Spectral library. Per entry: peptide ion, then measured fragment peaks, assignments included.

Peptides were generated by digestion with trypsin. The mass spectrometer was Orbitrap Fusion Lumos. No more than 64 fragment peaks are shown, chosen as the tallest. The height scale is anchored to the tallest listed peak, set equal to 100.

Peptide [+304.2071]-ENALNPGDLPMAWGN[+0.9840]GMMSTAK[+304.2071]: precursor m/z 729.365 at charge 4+
BEGIN PEAKS
• 159.092 → 9 [imm. W]
• 201.106 → 4 [int. PM-CO]
• 226.808 → 4
• 226.821 → 54
• 228.134 → 4 [int. LN]
• 229.100 → 13 [int. PM]
• 230.169 → 5
• 270.108 → 54 [int. PGD]
• 300.137 → 21 [int. PMA]
• 305.214 → 8 [tag ion]
• 310.172 → 3
• 337.711 → 4
• 354.140 → 5
• 355.196 → 8
• 366.714 → 6
• 383.192 → 15 [int. PGDL]
• 384.150 → 13 [int. NPGD]
• 399.131 → 4
• 416.159 → 6 [int. WGN[+0.9840]G]
• 434.257 → 8 [b1]
• 451.319 → 73 [y1]
• 458.223 → 7
• 467.225 → 6
• 472.259 → 4
• 476.952 → 3
• 486.216 → 4 [int. PMAW]
• 508.342 → 15
• 522.356 → 64 [y2]
• 543.238 → 4 [int. PMAWG]
• 548.301 → 21 [b2]
• 549.772 → 9
• 558.286 → 7
• 591.340 → 8 [a3]
• 606.319 → 4
• 606.817 → 6
• 619.336 → 60 [b3]
• 623.402 → 30 [y3]
• 660.558 → 4
• 674.412 → 15
• 692.426 → 4 [y4-H2O]
• 697.352 → 4
• 704.426 → 6 [a4]
• 710.436 → 47 [y4]
• 715.284 → 6
• 732.419 → 54 [b4]
• 745.275 → 5
• 770.333 → 4
• 770.431 → 3
• 818.467 → 9 [a5]
• 841.479 → 14 [y5]
• 843.902 → 6 [y13^2]
• 845.456 → 4
• 846.461 → 100 [b5]
• 949.544 → 3
• 972.512 → 6 [y6]
• 1029.537 → 7 [y7]
• 1097.471 → 3
• 1115.561 → 22 [b8]
• 1144.568 → 5 [y8]
• 1201.589 → 8 [y9]
• 1228.646 → 17 [b9]
• 2947.982 → 4
• 2980.792 → 12
• 2981.495 → 6
END PEAKS
Assignment confidence: 99%

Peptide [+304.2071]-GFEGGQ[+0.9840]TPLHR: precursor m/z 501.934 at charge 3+
BEGIN PEAKS
• 213.087 → 4 [int. Q[+0.9840]T-H2O]
• 226.813 → 18
• 226.829 → 19
• 230.170 → 9
• 231.097 → 3 [int. Q[+0.9840]T]
• 233.180 → 5
• 244.092 → 3 [int. EGG]
• 252.145 → 5
• 261.660 → 26 [y4^2]
• 295.151 → 7 [y2-NH3]
• 303.179 → 4 [y5-H2O^2]
• 304.161 → 13
• 305.214 → 9 [tag ion]
• 312.177 → 17 [y2]
• 319.677 → 16
• 323.224 → 17
• 348.185 → 10
• 362.236 → 31 [b1]
• 367.701 → 3 [y6-H2O^2]
• 388.288 → 4
• 421.309 → 4
• 425.261 → 20 [y3]
• 451.320 → 6
• 481.310 → 15 [a2]
• 483.795 → 3
• 484.800 → 3
• 487.325 → 3
• 490.225 → 5
• 505.288 → 7 [y4-NH3]
• 509.304 → 65 [b2]
• 522.314 → 100 [y4]
• 542.312 → 6
• 552.367 → 6
• 579.334 → 7
• 623.362 → 25 [y5]
• 638.346 → 22 [b3]
• 671.441 → 20
• 671.945 → 22
• 673.950 → 16
• 674.448 → 22
• 674.947 → 27
• 695.369 → 15 [b4]
• 724.394 → 3 [a5]
• 734.383 → 8 [b5-H2O]
• 752.391 → 42 [b5]
• 791.413 → 3 [y7-H2O]
• 809.425 → 8 [y7]
• 811.482 → 5
• 812.489 → 5
• 848.436 → 4 [y8-H2O]
• 853.434 → 8 [a6]
• 859.498 → 2
• 866.443 → 15 [y8]
• 881.432 → 17 [b6]
• 982.486 → 3 [b7]
• 1180.738 → 16
• 1182.728 → 4
• 1184.736 → 4
• 1186.747 → 8
• 1188.757 → 4
• 1190.770 → 4
• 1192.772 → 17
• 1194.773 → 9
• 1483.429 → 3
END PEAKS
Assignment confidence: 98%

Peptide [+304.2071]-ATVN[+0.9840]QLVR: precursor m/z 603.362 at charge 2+
BEGIN PEAKS
• 175.118 → 16 [y1]
• 226.813 → 7
• 226.829 → 8
• 232.177 → 3
• 233.180 → 4
• 244.092 → 3
• 257.160 → 4 [y2-NH3]
• 274.187 → 2 [y2]
• 305.213 → 4 [tag ion]
• 312.154 → 1
• 344.220 → 1
• 346.200 → 2
• 348.256 → 2 [a1]
• 370.244 → 2 [y3-NH3]
• 376.250 → 11 [b1]
• 387.271 → 3 [y3]
• 395.203 → 4
• 417.716 → 3
• 418.217 → 6
• 447.289 → 6
• 451.319 → 4
• 472.232 → 3
• 472.726 → 2
• 477.298 → 8 [b2]
• 497.317 → 5 [y4-H2O]
• 498.302 → 4 [y4-NH3]
• 515.328 → 65 [y4]
• 548.336 → 4
• 557.292 → 2
• 576.366 → 9 [b3]
• 581.347 → 2
• 607.408 → 5
• 613.330 → 2 [y5-NH3]
• 630.354 → 2 [y5]
• 663.360 → 4
• 664.364 → 5
• 691.393 → 25 [b4]
• 729.424 → 2 [y6]
• 745.404 → 2
• 754.384 → 2
• 777.408 → 1
• 778.406 → 1
• 791.461 → 2 [a5]
• 811.432 → 2
• 819.451 → 21 [b5]
• 823.975 → 1
• 824.472 → 2
• 830.469 → 6 [y7]
• 871.474 → 2
• 892.450 → 2
• 901.508 → 2
• 904.541 → 3 [a6]
• 932.535 → 8 [b6]
• 955.524 → 2
• 960.472 → 4
• 961.470 → 10
• 973.546 → 6
• 978.479 → 2
• 979.479 → 6
• 1027.559 → 13
• 1044.581 → 70
• 1045.580 → 100
• 1049.593 → 25
• 1073.571 → 6
END PEAKS
Assignment confidence: 99%

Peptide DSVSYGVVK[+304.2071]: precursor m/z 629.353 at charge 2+
BEGIN PEAKS
• 203.065 → 10 [b2]
• 221.091 → 7 [int. YG]
• 223.106 → 9 [int. SY-CO]
• 226.821 → 42
• 230.168 → 14
• 246.155 → 6
• 251.101 → 9 [int. SY]
• 256.127 → 7
• 262.149 → 13
• 284.123 → 26 [b3-H2O]
• 302.133 → 6 [b3]
• 305.212 → 12 [tag ion]
• 308.124 → 16 [int. SYG]
• 341.144 → 5
• 353.143 → 7
• 355.160 → 4
• 362.168 → 5
• 371.155 → 26 [b4-H2O]
• 376.250 → 8
• 389.163 → 6 [b4]
• 407.188 → 5 [int. VSYG]
• 447.182 → 4
• 451.319 → 81 [y1]
• 477.127 → 4
• 539.308 → 5
• 550.387 → 100 [y2]
• 551.284 → 14
• 552.362 → 12
• 591.237 → 4 [b6-H2O]
• 607.316 → 6
• 608.318 → 8
• 620.330 → 11
• 620.821 → 22
• 649.455 → 18 [y3]
• 651.343 → 19
• 653.404 → 4
• 706.408 → 5
• 706.476 → 60 [y4]
• 733.405 → 4
• 745.485 → 5
• 755.383 → 6
• 869.540 → 20 [y5]
• 956.563 → 13 [y6]
• 997.510 → 4
• 1028.569 → 4
• 1082.502 → 6
• 1096.597 → 11
• 1097.514 → 23
• 1099.515 → 14
• 1100.529 → 15
• 1102.619 → 8
• 1103.532 → 15
• 1155.931 → 4
END PEAKS
Assignment confidence: 99%